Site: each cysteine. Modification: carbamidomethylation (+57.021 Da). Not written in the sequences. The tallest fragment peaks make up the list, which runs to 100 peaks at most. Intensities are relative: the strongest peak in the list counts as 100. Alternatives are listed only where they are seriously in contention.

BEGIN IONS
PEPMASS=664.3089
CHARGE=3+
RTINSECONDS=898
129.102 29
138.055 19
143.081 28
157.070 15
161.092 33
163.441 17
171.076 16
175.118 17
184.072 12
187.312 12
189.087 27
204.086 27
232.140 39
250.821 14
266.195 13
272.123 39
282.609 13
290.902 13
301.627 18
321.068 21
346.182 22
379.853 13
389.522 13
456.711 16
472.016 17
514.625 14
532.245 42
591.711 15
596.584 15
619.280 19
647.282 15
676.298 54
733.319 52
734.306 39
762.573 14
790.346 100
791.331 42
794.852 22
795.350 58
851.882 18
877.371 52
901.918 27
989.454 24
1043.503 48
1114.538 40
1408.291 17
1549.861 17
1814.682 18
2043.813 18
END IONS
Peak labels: y1 (175.12), y2 (232.14), y3 (346.18), y5 (532.25), y6 (619.28), y7 (676.30), y8 (733.32), y9 (790.35), y10 (877.37), y18 2+ (794.85), y20 2+ (901.92), b2 (189.09), b11 (1043.50), b12 (1114.54), y6-NH3 2+ (301.63), b2-H2O (171.08), b3-H2O (272.12), a2 (161.09)
Shortlist:
1. TSTLPRN(+0.98)SGAGASGGGSGENGR (0.90)
Mods: deamidation on N7
Elemental formula: C76H127N29O34
Error: -2.6 ppm
Cleavages seen: 12 of 21
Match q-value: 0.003

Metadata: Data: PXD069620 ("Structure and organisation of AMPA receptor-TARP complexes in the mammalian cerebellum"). Material from Sus scrofa domesticus was analysed. Sample conditions: material: cerebellar synaptosome AMPA receptor complexes; treatment: GluA4 nanobody (Nb74) pull-down. The digestion used trypsin. Data were collected with HCD fragmentation on Q Exactive Plus.